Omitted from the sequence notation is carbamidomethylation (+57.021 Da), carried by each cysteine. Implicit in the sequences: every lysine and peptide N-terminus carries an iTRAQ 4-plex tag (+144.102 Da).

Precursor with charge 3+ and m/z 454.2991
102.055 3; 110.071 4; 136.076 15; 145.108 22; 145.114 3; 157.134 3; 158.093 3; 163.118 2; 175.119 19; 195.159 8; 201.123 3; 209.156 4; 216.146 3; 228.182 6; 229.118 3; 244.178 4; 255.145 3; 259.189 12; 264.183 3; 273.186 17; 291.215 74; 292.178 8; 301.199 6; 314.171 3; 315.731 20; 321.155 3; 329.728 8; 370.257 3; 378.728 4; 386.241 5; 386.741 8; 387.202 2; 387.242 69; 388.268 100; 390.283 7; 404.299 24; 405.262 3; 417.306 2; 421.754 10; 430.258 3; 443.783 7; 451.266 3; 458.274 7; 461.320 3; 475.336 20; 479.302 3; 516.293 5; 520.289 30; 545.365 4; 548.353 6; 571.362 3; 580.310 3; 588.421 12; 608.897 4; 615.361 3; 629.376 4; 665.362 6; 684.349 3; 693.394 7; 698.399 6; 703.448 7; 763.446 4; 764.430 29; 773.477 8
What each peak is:
145.108: tag ion
209.156: b1++
264.183: b2-H2O++
273.186: b2++
291.215: y1+
329.728: b3++
378.728: b4-NH3++
387.242: b4++
404.299: y2+
417.306: b1+
443.783: b5++
475.336: y3+
479.302: b6++
545.365: b2+
588.421: y4+
703.448: y5+
773.477: b4+
Peptide call: KQIDLAIK
ID confidence: almost certain
Modified residues: only the fixed ones
Formula: C54[13C]9H113N14[15N]3O15
Calculated mass: 1359.8815 Da
Precursor mass error: -4.4 ppm
Intensity explained: 42%
Cleavages seen: 7 of 7
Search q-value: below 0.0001
Protein: Serine (or cysteine) peptidase inhibitor, clade A (alpha-1 antiproteinase, antitrypsin), member 16 (Serpina16, D3Z660)
Location: 171-178
Protein's organism: Mus musculus
Measured neutral mass: 1359.875 Da
Residues the ladder does not order: none

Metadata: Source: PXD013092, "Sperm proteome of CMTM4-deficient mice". Organism(s): Mus musculus. Recorded for this sample: material: sperm; itraq mix: Cmtm4 knockout and wild type. Proteins were cut into peptides with trypsin. MS/MS acquired on Q Exactive.